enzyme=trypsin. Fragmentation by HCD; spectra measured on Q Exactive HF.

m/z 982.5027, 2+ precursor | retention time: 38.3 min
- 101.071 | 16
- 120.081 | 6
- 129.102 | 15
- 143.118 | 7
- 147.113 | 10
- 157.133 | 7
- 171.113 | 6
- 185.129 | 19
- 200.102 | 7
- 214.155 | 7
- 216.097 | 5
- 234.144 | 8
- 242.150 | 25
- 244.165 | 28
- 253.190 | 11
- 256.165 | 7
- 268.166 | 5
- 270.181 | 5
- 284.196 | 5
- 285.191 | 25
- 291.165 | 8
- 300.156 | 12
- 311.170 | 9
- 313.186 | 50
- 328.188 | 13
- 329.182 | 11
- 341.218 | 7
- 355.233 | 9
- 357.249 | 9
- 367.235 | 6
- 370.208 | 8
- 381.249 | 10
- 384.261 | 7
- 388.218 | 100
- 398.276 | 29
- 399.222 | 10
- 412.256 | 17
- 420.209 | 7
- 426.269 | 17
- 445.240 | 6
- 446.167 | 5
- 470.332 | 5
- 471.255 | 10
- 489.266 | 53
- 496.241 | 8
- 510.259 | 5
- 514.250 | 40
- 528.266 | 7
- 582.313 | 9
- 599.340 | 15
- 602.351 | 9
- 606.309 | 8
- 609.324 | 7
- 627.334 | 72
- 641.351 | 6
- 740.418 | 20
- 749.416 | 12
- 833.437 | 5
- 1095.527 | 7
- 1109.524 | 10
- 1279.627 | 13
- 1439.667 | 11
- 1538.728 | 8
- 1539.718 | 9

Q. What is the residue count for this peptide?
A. 19 residues.

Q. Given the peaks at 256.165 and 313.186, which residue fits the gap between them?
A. Taking the difference yields 57.021, in agreement with glycine (G), residue mass 57.021.

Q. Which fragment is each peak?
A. 147.113 = y1 +K | 234.144 = y2 +S | 291.165 = y3 +G | 388.218 = y4 +P | 489.266 = y5 +T | 602.351 = y6 +I | 749.416 = y7 +F | 1109.524 = y10 +DNM | 1279.627 = y12 +GI | 1439.667 = y13 +C[Carbamidomethyl] | 1538.728 = y14 +V | 185.129 = b2 +LA | 256.165 = b3 +A | 313.186 = b4 +G | 426.269 = b5 +I | 129.102 = y1-H2O | 370.208 = y4-H2O | 471.255 = y5-H2O | 157.133 = a2 | 285.191 = a4 | 398.276 = a5 | 200.102 = internal AAG | 242.150 = internal AGI | 270.181 = internal GIV | 341.218 = internal AGIV | 446.167 = internal C[Carbamidomethyl]GID | 120.081 = imm F

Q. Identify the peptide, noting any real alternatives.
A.
- LAAGIVC[Carbamidomethyl]GIDNMFITPGSK, probability 99%